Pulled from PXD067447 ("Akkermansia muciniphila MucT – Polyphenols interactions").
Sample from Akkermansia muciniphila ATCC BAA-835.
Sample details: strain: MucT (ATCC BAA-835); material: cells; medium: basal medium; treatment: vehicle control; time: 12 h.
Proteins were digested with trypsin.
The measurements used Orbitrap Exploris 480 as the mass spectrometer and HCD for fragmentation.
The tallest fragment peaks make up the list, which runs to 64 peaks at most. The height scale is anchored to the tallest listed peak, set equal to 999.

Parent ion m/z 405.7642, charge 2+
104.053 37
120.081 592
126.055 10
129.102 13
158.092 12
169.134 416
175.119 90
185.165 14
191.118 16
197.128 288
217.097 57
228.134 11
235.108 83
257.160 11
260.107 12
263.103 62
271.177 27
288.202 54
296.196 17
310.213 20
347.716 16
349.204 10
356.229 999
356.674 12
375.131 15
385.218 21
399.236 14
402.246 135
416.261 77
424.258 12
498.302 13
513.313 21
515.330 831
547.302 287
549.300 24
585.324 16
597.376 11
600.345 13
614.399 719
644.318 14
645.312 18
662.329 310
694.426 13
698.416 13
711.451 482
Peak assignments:
* 175.119 = y1 +R
* 288.202 = y2 +L
* 402.246 = y3 +N
* 515.330 = y4 +I
* 614.399 = y5 +V
* 711.451 = y6 +P
* 356.229 = y6²⁺
* 197.128 = b2 +VP
* 296.196 = b3 +V
* 158.092 = y1-NH3
* 271.177 = y2-NH3
* 385.218 = y3-NH3
* 498.302 = y4-NH3
* 597.376 = y5-NH3
* 694.426 = y6-NH3
* 347.716 = y6-NH3²⁺
* 169.134 = a2
* 228.134 = int IN
* 310.213 = int PVI
* 424.258 = int PVIN
Assignment: VPVINLR
Estimated confidence: near certain
Elemental formula: C37H67N11O9
Monoisotopic mass: 809.5123 Da
Bond coverage: 6 of 6
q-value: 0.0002
Residues the ladder does not order: none